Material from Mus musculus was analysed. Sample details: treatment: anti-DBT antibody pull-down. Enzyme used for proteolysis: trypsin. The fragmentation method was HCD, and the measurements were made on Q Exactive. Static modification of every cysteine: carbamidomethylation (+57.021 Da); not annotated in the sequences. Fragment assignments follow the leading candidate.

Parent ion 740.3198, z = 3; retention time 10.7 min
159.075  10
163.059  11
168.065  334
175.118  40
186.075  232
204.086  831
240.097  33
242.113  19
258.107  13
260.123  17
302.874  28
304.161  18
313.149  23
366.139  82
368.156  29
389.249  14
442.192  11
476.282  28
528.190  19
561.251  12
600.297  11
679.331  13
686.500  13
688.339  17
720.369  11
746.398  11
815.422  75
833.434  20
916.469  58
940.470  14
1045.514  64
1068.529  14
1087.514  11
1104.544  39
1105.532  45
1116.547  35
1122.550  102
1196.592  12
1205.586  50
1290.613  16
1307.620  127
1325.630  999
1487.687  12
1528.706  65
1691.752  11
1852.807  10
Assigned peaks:
m/z 175.118: y1
m/z 389.249: y3
m/z 476.282: y4
m/z 258.107: b2
m/z 720.369: y6-NH3
m/z 240.097: b2-H2O
m/z 368.156: b3-H2O
m/z 168.065: ox HexNAc-2H2O
m/z 186.075: ox HexNAc-H2O
m/z 204.086: ox HexNAc
m/z 366.139: ox HexHexNAc
m/z 528.190: ox Hex2HexNAc
m/z 1122.550: Y0
m/z 1325.630: Y1
m/z 1528.706: Y2
m/z 1852.807: Y4
Peptide candidates: {"EQQFN(HexNAc3Hex3)STIR picked at isotope +1": 0.90}
Mods: an N-glycan of composition HexNAc3Hex3 on N5
Chemical formula: C89H144N18O47
Matched intensity: 78%
Cleavages seen: 4 of 8
Neutral mass: 2217.938 Da (M+1 peak)
Residues whose order the peaks leave open: E1-Q2, Q3-N5, T7-I8